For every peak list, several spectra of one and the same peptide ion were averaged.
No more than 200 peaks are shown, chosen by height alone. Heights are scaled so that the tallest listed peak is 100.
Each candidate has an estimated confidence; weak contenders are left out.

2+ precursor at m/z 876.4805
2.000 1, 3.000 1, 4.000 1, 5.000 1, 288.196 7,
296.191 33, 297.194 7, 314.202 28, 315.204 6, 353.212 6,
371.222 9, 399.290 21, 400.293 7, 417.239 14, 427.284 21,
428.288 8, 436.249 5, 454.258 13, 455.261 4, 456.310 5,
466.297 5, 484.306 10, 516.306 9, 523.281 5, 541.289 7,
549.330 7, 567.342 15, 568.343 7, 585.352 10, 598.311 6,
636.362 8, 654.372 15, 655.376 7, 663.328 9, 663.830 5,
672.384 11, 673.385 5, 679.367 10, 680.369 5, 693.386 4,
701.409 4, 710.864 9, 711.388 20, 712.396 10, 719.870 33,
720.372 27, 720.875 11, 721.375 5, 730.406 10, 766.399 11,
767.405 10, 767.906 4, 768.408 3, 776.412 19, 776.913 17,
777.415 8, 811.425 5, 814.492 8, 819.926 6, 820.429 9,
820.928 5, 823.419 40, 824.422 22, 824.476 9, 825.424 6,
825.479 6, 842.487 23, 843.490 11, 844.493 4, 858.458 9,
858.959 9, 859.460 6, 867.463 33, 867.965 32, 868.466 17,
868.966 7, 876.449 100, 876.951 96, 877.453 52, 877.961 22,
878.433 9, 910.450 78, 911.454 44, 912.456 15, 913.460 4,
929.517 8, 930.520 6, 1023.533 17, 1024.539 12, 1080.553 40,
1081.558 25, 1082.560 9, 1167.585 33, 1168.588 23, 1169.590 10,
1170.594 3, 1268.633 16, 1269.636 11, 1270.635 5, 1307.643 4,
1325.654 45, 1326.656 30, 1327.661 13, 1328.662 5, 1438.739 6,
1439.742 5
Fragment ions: 288.196 -> y2 +LR, 417.239 -> y3 +E, 516.306 -> y4 +V, 679.367 -> y5 +Y, 766.399 -> y6 +S, 823.419 -> y7 +G, 910.450 -> y8 +S, 1023.533 -> y9 +I, 1080.553 -> y10 +G, 1167.585 -> y11 +S, 1268.633 -> y12 +T, 1325.654 -> y13 +G, 663.328 -> y13(2+), 1438.739 -> y14 +I, 719.870 -> y14(2+), 776.412 -> y15(2+) +L, 819.926 -> y16(2+) +S, 314.202 -> b3 +ISL, 427.284 -> b4 +I, 484.306 -> b5 +G, 585.352 -> b6 +T, 672.384 -> b7 +S, 842.487 -> b9 +GI, 929.517 -> b10 +S, 1307.643 -> y13-H2O, 710.864 -> y14-H2O(2+), 296.191 -> b3-H2O, 466.297 -> b5-H2O, 567.342 -> b6-H2O, 654.372 -> b7-H2O, 711.388 -> b8-H2O, 824.476 -> b9-H2O, 399.290 -> a4, 456.310 -> a5, 814.492 -> a9, 867.463 -> prec-H2O(2+), 371.222 -> internal-SLIG, 297.194 -> b3-H2O M+1, 315.204 -> b3 M+1, 400.293 -> a4 M+1, 428.288 -> b4 M+1, 568.343 -> b6-H2O M+1, 655.376 -> b7-H2O M+1, 663.830 -> y13(2+) M+1, 673.385 -> b7 M+1, 680.369 -> y5 M+1, 712.396 -> b8-H2O M+1, 720.372 -> y14(2+) M+1, 720.875 -> y14(2+) M+2, 721.375 -> y14(2+) M+3, 767.405 -> y6 M+1, 768.408 -> y6 M+2, 776.913 -> y15(2+) M+1, 777.415 -> y15(2+) M+2, 820.429 -> y16(2+) M+1, 820.928 -> y16(2+) M+2, 824.422 -> y7 M+1, 825.424 -> y7 M+2, 825.479 -> b9-H2O M+1, 843.490 -> b9 M+1, 844.493 -> b9 M+2, 867.965 -> prec-H2O(2+) M+1, 868.466 -> prec-H2O(2+) M+2, 868.966 -> prec-H2O(2+) M+3, 911.454 -> y8 M+1, 912.456 -> y8 M+2, 913.460 -> y8 M+3, 930.520 -> b10 M+1, 1024.539 -> y9 M+1, 1081.558 -> y10 M+1, 1082.560 -> y10 M+2, 1168.588 -> y11 M+1, 1169.590 -> y11 M+2, 1170.594 -> y11 M+3, 1269.636 -> y12 M+1, 1270.635 -> y12 M+2, 1326.656 -> y13 M+1, 1327.661 -> y13 M+2, 1328.662 -> y13 M+3, 1439.742 -> y14 M+1
Suggested sequence: ISLIGTSGISGSYVELR
Confidence: firm, 99%
Monoisotopic mass: 1750.9465 Da | Matched intensity: 75% | Cleavages seen: 15 of 16

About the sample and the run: Material from Zea mays was analysed. Frag. method: CID.